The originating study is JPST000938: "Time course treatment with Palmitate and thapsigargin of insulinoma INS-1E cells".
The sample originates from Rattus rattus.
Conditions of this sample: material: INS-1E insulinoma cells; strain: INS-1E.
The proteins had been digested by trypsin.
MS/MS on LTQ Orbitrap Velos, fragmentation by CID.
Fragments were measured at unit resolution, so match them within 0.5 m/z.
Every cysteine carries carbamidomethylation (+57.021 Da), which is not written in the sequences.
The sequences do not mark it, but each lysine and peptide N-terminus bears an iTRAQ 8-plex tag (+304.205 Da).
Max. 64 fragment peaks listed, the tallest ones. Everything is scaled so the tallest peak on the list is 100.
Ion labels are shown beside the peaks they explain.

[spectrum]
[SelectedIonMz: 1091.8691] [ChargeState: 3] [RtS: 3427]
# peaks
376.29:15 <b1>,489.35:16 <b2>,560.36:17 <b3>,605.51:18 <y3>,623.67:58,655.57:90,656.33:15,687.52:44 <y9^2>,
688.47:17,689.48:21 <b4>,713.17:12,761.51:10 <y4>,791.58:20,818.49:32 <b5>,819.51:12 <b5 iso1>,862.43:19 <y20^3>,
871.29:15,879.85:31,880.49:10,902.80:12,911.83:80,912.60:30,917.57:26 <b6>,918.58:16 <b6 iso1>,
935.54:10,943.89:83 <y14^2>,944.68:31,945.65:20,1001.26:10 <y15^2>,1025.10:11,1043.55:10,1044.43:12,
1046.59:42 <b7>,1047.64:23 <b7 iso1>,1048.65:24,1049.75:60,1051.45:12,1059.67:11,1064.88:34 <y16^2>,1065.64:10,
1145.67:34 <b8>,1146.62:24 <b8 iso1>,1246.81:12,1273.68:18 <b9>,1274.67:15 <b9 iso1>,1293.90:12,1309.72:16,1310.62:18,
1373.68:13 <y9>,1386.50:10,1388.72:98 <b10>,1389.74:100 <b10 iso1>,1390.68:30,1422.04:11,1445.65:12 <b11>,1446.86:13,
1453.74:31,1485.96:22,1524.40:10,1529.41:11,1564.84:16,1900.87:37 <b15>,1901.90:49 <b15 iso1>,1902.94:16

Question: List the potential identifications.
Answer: ALAEEVEVQDGPNEDGNM(ox)FM(ox)RPGK - secure

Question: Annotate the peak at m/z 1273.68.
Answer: The annotation at m/z 1273.68 is b9, which stands for the first 9 residues (ALAEEVEVQ), charge 1+.

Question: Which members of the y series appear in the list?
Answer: y3, y4, y9, y14, y15, y16 and y20.